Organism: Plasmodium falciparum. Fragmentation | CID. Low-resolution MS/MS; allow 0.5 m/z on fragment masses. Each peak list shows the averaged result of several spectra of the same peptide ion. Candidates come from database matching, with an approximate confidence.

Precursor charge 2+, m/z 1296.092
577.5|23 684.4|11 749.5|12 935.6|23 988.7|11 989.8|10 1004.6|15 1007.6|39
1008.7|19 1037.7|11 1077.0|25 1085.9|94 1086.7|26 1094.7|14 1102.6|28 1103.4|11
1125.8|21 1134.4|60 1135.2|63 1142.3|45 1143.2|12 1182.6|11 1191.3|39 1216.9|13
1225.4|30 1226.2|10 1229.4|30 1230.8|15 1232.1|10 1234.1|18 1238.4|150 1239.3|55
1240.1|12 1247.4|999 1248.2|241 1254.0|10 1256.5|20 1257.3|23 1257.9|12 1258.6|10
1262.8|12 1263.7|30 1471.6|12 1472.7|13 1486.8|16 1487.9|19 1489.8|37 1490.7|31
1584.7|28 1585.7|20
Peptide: IPLPPSWTDNPRDS(+79.97)GEGDTTSLR (confidence 80%)
Peak identities: {"1247.4": "precursor-H3PO4²⁺", "1085.9": "y19²⁺ or y20-H3PO4²⁺", "1142.3": "y21-H3PO4²⁺", "1007.6": "b9", "1489.8": "b13", "1490.7": "b13+i", "1102.6": "y10", "1584.7": "y14", "935.6": "y9", "1125.8": "y20-H2O²⁺", "1585.7": "y14+i", "1008.7": "b9+i", "1486.8": "y14-H3PO4", "1004.6": "y10-H3PO4"}